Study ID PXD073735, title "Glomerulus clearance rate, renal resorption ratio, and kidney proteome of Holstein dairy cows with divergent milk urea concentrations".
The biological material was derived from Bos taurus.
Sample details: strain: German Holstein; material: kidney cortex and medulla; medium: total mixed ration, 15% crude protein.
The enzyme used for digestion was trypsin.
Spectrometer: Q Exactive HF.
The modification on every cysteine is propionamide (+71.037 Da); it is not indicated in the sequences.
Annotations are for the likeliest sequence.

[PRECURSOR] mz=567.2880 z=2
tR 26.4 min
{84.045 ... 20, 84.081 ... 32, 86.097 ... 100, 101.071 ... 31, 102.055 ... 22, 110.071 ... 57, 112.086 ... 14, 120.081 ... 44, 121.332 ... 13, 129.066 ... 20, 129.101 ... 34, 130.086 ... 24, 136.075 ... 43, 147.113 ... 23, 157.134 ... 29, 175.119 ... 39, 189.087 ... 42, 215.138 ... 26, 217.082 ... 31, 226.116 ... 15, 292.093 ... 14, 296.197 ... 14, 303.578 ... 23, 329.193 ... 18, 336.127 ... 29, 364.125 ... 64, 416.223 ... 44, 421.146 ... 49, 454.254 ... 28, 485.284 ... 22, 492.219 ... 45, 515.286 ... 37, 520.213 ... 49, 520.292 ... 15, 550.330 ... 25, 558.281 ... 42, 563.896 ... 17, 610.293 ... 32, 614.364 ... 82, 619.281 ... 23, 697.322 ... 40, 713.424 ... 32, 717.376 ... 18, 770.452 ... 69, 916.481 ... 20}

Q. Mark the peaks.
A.
- y(1) +R, 175.12
- y(3) +GP, 329.19
- y(4) +S, 416.22
- y(5) +V, 515.29
- y(6) +V, 614.36
- y(7) +V, 713.42
- y(8) +G, 770.45
- y(9)²⁺ +H, 454.25
- b(3) +[-17.0265]-QDH, 364.13
- b(4) +G, 421.15
- b(5) +V, 520.21
- b(6) +V, 619.28
- a(1), 84.05
- a(3), 336.13
- a(5), 492.22
- precursor-H2O²⁺, 558.28
- imm Q, 101.07
- imm H, 110.07
- imm R-NH3, 112.09

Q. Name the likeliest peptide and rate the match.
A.
1) [-17.0265]-QDHGVVVSGPR (0.99)